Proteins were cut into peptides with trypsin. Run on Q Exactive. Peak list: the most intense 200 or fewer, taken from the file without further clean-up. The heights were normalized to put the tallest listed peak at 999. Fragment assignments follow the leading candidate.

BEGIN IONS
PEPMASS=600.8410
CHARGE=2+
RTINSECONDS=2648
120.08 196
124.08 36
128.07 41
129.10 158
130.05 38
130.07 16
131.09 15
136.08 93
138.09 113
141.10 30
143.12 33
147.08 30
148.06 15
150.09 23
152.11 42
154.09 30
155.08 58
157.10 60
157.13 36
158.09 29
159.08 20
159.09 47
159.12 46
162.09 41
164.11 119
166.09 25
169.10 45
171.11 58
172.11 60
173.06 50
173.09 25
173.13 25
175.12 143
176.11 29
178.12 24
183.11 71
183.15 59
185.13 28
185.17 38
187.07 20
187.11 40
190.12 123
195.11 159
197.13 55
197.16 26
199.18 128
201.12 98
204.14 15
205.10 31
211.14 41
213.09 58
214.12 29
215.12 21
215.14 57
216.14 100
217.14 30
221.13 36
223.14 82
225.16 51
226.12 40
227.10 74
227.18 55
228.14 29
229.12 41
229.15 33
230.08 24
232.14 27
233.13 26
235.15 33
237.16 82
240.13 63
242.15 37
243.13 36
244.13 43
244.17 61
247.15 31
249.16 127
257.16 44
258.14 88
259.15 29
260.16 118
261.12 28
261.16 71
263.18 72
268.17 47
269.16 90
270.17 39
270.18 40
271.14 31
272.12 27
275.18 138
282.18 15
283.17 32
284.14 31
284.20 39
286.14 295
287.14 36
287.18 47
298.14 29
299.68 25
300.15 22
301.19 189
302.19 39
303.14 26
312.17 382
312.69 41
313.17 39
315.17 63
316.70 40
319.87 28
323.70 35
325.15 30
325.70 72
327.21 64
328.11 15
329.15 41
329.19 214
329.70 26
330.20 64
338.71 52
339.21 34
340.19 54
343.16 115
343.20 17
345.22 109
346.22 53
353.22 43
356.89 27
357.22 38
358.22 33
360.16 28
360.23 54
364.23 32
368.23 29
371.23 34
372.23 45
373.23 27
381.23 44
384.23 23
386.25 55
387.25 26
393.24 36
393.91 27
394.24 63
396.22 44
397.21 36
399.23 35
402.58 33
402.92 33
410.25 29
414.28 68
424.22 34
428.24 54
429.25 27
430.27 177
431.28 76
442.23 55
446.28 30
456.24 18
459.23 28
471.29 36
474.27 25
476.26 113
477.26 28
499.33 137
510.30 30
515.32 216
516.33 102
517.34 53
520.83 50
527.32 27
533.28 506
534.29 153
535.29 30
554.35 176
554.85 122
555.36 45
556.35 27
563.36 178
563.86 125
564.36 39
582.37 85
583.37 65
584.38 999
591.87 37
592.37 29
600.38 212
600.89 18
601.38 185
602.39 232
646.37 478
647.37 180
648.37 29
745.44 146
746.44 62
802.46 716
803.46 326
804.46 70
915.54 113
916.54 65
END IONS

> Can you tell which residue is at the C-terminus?
Arginine, symbol R.

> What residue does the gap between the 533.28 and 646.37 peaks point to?
The gap is 113.09, which matches leucine or isoleucine (L/I), residue mass 113.08.

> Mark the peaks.
120.08 imm. F; 158.09 y1-17; 173.06 b2; 175.12 y1; 215.12 y2-17; 232.14 y2; 258.14 a3; 259.15 a3 isotope; 270.18 internal IGV; 284.20 internal IIG; 286.14 b3; 287.14 b3 isotope; 312.17 y3-17; 313.17 y3-17 isotope; 329.19 y3; 371.23 a4; 399.23 b4; 456.24 b5; 459.23 y4-17; 476.26 y4; 477.26 y4 isotope; 533.28 y5; 534.29 y5 isotope; 535.29 y5 2nd isotope; 646.37 y6; 647.37 y6 isotope; 648.37 y6 2nd isotope; 745.44 y7; 746.44 y7 isotope; 802.46 y8; 803.46 y8 isotope; 804.46 y8 2nd isotope; 915.54 y9; 916.54 y9 isotope

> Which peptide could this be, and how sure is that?
GDIIGVIGFPGR
Probability correct: 99%

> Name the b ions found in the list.
b2, b3, b4 and b5.

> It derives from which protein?
lysine--tRNA ligase (AA0117_g5146, A0A4Q4NJ46, Alternaria alternata), residues 177 to 188 (other genes whose proteins hold it: 1).